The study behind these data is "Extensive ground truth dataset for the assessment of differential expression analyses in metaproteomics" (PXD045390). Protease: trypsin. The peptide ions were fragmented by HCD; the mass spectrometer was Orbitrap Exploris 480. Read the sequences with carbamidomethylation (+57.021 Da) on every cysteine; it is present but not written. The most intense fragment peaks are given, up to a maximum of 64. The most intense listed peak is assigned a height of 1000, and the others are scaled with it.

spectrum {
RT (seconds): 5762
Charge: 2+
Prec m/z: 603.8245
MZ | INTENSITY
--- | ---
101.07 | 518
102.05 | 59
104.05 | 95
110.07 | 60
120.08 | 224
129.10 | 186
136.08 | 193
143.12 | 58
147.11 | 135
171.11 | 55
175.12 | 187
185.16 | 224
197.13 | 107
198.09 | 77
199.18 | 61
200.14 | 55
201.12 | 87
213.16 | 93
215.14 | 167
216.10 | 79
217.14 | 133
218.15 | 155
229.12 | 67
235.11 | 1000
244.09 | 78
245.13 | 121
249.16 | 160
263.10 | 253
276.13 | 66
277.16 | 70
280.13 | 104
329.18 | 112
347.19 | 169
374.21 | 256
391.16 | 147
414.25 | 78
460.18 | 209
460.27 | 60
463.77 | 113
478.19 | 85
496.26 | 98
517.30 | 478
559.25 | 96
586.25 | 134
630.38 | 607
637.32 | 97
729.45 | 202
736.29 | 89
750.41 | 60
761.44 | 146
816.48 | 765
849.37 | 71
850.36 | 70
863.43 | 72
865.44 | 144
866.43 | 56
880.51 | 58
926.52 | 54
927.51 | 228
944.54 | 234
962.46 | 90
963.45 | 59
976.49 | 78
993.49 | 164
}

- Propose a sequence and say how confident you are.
  1. DFQSVIGIEAK 0.99

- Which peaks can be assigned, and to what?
  a2 at 235.11, y8 at 816.48, y6 at 630.38, immonium Q at 101.07, y5 at 517.30, b2 at 263.10, y9 at 944.54, y9-NH3 at 927.51, immonium F at 120.08, internal VI-CO at 185.16, b4-H2O at 460.18, y7 at 729.45, y1-H2O at 129.10, y3 at 347.19, y2 at 218.15, b3 at 391.16, y1 at 147.11, y9-H2O^2+ at 463.77, y3-H2O at 329.18, b5-H2O at 559.25, internal VI at 213.16, y2-NH3 at 201.12, b4 at 478.19, internal QS at 216.10, internal QS-H2O at 198.09, internal FQ at 276.13, y4 at 460.27, immonium E at 102.05, internal IG-CO at 143.12, internal IG at 171.11, y2-H2O at 200.14

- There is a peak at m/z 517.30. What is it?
  The peak at m/z 517.30 is the ion y5, which here means the last 5 residues (GIEAK), charge 1+.

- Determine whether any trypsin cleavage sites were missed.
  No, none.

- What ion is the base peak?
  mz=235.11; ion=a2; description=the first 2 residues (DF), charge 1+, minus CO